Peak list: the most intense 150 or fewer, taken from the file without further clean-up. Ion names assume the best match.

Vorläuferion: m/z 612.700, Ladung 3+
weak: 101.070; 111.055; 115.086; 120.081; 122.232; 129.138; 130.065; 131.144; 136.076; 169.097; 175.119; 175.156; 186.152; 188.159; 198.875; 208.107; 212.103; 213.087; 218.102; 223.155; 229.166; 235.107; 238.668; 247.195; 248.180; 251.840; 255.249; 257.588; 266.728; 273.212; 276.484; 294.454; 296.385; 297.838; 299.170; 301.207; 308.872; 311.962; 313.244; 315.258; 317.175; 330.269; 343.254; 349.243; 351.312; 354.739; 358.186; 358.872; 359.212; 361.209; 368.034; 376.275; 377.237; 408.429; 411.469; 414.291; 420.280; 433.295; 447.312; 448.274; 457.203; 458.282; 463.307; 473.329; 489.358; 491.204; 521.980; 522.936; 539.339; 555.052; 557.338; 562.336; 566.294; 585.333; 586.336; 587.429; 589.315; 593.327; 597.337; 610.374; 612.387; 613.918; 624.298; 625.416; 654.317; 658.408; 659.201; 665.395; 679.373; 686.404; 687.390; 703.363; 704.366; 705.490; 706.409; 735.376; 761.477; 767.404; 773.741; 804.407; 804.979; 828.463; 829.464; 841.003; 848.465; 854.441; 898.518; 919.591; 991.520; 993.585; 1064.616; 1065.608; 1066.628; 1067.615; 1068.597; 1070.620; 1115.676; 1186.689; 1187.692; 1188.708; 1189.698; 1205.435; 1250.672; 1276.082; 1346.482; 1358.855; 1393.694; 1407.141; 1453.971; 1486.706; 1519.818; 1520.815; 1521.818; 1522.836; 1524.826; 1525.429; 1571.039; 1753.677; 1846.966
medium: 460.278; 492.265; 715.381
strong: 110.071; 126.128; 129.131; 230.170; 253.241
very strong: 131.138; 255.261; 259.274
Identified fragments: y1 +K(tmt) (376.275); y2 +A (447.312); y3 +D (562.336); y4 +K(tmt) (919.591); b1 +(tmt)-F (377.237); b2 +D (492.265); b3 +P (589.315); b4 +N (703.363); b5 +T (804.407); a1 (349.243); imm(F) (120.081); whole tag (230.170); tag reporter (126.128); tag reporter (129.131); tag reporter (129.138); tag reporter (131.138); tag reporter (131.144); b4 iso1 (704.366)
Peptide matches:
* (tmt)-FDPNTIK(tmt)DAK(tmt) 90%
Modifications: a TMT 6/10/11-plex tag on the N-terminus, a TMT 6/10/11-plex tag on K7 and a TMT 6/10/11-plex tag on K10
Matched intensity: 32%
Bond coverage: 9 of 9
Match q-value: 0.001
Protein: SAM domain-containing protein (AM593_04460, A0A3L5TT24)
Observed mass: 1835.078 Da
Residues the ladder does not order: none

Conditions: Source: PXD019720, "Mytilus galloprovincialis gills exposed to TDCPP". Taxonomy: Mytilus galloprovincialis. Sample conditions: run type: fraction series; material: gills; mixed conditions: control, solvent control (acetone) and TDCPP 10 µg/L at 7 and 28 days; extract: high pH reversed-phase peptide fraction; fraction: fraction 6. The peptides result from digestion with trypsin. The instrument was LTQ Orbitrap Elite.